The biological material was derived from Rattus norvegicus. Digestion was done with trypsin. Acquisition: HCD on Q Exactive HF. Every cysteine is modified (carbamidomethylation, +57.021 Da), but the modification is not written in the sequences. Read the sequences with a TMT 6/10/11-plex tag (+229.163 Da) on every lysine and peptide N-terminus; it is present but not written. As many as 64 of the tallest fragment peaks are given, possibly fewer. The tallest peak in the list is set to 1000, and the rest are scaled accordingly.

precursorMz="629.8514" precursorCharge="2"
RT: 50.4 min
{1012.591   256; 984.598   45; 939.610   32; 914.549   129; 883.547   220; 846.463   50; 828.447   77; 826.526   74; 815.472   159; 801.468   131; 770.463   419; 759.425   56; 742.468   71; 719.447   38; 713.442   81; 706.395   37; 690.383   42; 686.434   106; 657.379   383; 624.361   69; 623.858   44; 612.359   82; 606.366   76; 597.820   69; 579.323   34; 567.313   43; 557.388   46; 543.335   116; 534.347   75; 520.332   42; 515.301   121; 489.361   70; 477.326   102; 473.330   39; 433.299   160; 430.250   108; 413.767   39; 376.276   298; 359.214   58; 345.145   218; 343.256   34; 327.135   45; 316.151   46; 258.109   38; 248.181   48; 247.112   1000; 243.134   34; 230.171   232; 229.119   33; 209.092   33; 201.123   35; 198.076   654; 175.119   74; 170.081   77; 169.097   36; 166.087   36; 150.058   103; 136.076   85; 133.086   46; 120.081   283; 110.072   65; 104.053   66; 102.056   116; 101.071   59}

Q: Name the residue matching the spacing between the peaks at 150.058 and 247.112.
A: The residue matching the gap of 97.054 is proline (P), residue mass 97.053.

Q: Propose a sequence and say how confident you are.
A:
* EAINLLEPM [very high]

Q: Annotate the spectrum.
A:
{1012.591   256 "b7"; 984.598   45 "a7"; 939.610   32 "?"; 914.549   129 "?"; 883.547   220 "b6"; 846.463   50 "?"; 828.447   77 "?"; 826.526   74 "?"; 815.472   159 "?"; 801.468   131 "?"; 770.463   419 "b5"; 759.425   56 "?"; 742.468   71 "a5"; 719.447   38 "?"; 713.442   81 "?"; 706.395   37 "?"; 690.383   42 "?"; 686.434   106 "?"; 657.379   383 "b4"; 624.361   69 "?"; 623.858   44 "?"; 612.359   82 "?"; 606.366   76 "?"; 597.820   69 "?"; 579.323   34 "?"; 567.313   43 "?"; 557.388   46 "?"; 543.335   116 "b3"; 534.347   75 "?"; 520.332   42 "?"; 515.301   121 "?"; 489.361   70 "?"; 477.326   102 "?"; 473.330   39 "?"; 433.299   160 "?"; 430.250   108 "b2"; 413.767   39 "?"; 376.276   298 "?"; 359.214   58 "b1"; 345.145   218 "?"; 343.256   34 "?"; 327.135   45 "?"; 316.151   46 "?"; 258.109   38 "?"; 248.181   48 "?"; 247.112   1000 "y2"; 243.134   34 "?"; 230.171   232 "cleaved tag"; 229.119   33 "?"; 209.092   33 "?"; 201.123   35 "?"; 198.076   654 "?"; 175.119   74 "?"; 170.081   77 "?"; 169.097   36 "?"; 166.087   36 "?"; 150.058   103 "y1"; 136.076   85 "?"; 133.086   46 "?"; 120.081   283 "?"; 110.072   65 "?"; 104.053   66 "imm M"; 102.056   116 "imm E"; 101.071   59 "?"}

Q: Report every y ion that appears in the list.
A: y1 and y2.

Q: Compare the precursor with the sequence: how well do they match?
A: The error is +3.2 ppm, given a calculated m/z of 629.8494.

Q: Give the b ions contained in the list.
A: b1, b2, b3, b4, b5, b6 and b7.